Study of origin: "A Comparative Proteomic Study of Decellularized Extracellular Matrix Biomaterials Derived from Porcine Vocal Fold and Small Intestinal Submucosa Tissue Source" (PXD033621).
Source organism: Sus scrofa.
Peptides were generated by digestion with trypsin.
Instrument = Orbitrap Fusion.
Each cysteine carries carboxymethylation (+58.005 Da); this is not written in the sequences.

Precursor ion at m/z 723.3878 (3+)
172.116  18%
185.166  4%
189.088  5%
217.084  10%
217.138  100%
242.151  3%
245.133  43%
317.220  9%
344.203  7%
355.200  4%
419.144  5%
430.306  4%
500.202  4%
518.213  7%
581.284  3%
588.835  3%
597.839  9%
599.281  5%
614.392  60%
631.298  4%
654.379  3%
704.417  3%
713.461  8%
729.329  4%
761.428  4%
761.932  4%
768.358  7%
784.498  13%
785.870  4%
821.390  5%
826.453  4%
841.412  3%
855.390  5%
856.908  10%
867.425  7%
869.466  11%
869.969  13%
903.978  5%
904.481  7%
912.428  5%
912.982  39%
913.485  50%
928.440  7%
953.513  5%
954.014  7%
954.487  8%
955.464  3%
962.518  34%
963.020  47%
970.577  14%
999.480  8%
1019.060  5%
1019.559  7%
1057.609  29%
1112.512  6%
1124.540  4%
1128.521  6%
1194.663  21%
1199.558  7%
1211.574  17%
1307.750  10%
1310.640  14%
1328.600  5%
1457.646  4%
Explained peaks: 217.138 = a_2+ | 245.133 = b_2+ | 317.220 = y_3+ | 344.203 = b_3+ | 355.200 = int AVPS | 419.144 = int SSED | 430.306 = y_4+ | 588.835 = y_11-H2O++ | 597.839 = y_11++ | 614.392 = y_6+ | 654.379 = y_12++ | 713.461 = y_7+ | 761.428 = y_14++ | 761.932 = y_14++ isotope | 784.498 = y_8+ | 869.466 = y_16++ | 869.969 = y_16++ isotope | 903.978 = y_17-H2O++ | 904.481 = y_17-NH3++ | 912.982 = y_17++ | 913.485 = y_17++ isotope | 953.513 = y_18-H2O++ | 954.014 = y_18-NH3++ | 962.518 = y_18++ | 963.020 = y_18++ isotope | 970.577 = y_9+ | 1019.060 = y_19++ | 1019.559 = y_19++ isotope | 1057.609 = y_10+ | 1194.663 = y_11+ | 1307.750 = y_12+
Likeliest peptide: MLVSSEDVLHSWAVPSLGLK - 99%
Chemical formula: C98H158N24O29S
Error: +3.2 ppm
Intensity explained: 73%
Bond coverage: 14 of 19
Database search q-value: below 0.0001
Observed mass: 2167.142 Da
Likely also present: SEIQAALEEAEASLEHEEGK, 3+, precursor 724.01. Ions: 217.084 = b_2+ | 599.281 = y_5+ | 841.412 = y_7+ | 928.440 = y_8+ | 999.480 = y_9+ | 1128.521 = y_10+ | 1199.558 = y_11+ | 1328.600 = y_12+ | 1457.646 = y_13+